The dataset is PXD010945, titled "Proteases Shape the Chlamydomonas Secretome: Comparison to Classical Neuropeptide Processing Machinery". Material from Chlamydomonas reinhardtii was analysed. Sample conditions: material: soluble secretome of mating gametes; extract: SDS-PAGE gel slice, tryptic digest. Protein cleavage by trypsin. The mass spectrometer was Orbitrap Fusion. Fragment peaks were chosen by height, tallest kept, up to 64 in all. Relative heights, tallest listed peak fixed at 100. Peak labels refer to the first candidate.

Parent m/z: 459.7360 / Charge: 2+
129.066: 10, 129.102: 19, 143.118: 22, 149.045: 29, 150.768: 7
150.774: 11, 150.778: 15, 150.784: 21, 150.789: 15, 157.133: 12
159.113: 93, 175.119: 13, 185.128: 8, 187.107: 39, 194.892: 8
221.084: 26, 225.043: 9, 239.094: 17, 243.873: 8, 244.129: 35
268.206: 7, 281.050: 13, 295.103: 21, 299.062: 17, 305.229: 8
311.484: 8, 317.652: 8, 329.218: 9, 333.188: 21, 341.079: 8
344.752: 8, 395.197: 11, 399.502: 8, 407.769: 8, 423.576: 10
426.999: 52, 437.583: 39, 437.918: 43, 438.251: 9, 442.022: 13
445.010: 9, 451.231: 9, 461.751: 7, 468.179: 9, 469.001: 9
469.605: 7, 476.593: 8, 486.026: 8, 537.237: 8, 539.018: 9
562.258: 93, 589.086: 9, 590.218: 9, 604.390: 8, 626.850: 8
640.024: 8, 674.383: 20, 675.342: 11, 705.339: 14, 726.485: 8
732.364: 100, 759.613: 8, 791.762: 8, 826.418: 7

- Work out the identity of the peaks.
  y1 = 175.12, y3 = 333.19, y6 = 562.26, y7 = 675.34, y8 = 732.36, b2 = 187.11, b3 = 244.13, a2 = 159.11

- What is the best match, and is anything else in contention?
  SVGLGGDASR - 99%

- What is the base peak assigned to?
  The identity of the m/z 732.364 peak is y8: the last 8 residues (GLGGDASR), charge 1+.

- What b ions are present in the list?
  b2 and b3.